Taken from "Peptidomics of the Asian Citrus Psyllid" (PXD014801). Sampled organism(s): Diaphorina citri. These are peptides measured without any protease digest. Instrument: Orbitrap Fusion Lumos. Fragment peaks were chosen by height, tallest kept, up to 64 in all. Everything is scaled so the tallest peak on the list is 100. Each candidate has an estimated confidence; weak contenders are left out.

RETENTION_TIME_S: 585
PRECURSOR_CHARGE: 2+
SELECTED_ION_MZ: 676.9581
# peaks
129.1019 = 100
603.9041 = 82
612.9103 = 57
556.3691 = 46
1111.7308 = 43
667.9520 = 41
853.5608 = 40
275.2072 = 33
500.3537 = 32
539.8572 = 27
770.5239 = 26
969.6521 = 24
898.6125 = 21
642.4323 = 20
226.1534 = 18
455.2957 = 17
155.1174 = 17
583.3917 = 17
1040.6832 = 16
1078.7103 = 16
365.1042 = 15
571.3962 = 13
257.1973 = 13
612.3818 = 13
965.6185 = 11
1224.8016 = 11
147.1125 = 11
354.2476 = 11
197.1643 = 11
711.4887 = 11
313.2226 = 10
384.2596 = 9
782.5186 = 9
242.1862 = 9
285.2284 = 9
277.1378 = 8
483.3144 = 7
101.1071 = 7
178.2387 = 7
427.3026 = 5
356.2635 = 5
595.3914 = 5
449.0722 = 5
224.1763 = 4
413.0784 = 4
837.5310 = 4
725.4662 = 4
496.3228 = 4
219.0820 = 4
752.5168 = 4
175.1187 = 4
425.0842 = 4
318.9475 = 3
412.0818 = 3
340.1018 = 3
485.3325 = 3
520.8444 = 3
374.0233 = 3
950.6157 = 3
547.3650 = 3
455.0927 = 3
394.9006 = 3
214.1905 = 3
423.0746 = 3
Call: KIAAAKKAAPKKK (high, 99%)
Modified residues: none | Formula: C62H117N19O14 | Calculated mass: 1351.9027 Da | Intensity explained: 85% | Observed mass: 1351.902 Da
Annotation:
y1-H2O 129.1019
b12++ 603.9041
y12++ 612.9103
y11++ 556.3691
y11 1111.7308
prec-H2O++ 667.9520
b9 853.5608
y2 275.2072
y4 500.3537
b11++ 539.8572
y7 770.5239
y9 969.6521
y8 898.6125
y6 642.4323
internal PK 226.1534
b5 455.2957
b6 583.3917
y10 1040.6832
b11 1078.7103
y5 571.3962
y2-H2O 257.1973
y12 1224.8016
y1 147.1125
internal PKK 354.2476
b7 711.4887
b3 313.2226
b4 384.2596
b8 782.5186
b2 242.1862
a3 285.2284
a1 101.1071
a5 427.3026
a4 356.2635
b12-NH3++ 595.3914
b2-H2O 224.1763
y9++ 485.3325
y10++ 520.8444
b10 950.6157
a2 214.1905